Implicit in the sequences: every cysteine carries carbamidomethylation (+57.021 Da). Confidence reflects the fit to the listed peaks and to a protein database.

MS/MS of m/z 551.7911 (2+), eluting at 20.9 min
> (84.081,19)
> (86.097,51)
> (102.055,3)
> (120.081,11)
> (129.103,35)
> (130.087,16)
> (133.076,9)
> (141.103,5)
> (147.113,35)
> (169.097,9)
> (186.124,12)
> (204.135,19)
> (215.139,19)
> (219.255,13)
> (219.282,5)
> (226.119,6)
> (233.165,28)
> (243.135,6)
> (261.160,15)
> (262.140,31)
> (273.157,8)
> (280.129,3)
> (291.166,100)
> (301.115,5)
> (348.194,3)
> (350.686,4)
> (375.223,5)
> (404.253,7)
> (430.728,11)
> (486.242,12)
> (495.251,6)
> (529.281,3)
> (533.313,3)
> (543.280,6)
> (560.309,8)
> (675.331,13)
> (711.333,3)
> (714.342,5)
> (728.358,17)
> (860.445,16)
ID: LEEREADLK [0.80]; LEEREALDK [0.15]
Measured neutral mass: 1101.568 Da
Peak identities for the first candidate: 147.113 is y1, 375.223 is y3, 860.445 is y7, 430.728 is y7++, 495.251 is y8++, 243.135 is b2, 728.358 is b6, 129.103 is y1-H2O, 130.087 is y1-NH3, 486.242 is y8-H2O++, 711.333 is b6-NH3, 215.139 is a2, 543.280 is p-NH3++, 84.081 is imm K-NH3, 86.097 is imm L/I, 102.055 is imm E

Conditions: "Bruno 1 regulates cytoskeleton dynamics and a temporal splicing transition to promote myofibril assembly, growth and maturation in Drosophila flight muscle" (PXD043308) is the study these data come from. The sample was taken from Drosophila melanogaster. Dissected flight muscle (30 flies per sample) processed with iST kit (trypsin); peptides separated on 25 cm C18 nanoLC column, 100 min gradient; Q Exactive HF, data-dependent top-10 acquisition, label-free. Recorded for this sample: material: flight muscle. Enzymatic digestion was performed using trypsin. Instrument: Q Exactive HF; fragmentation: HCD.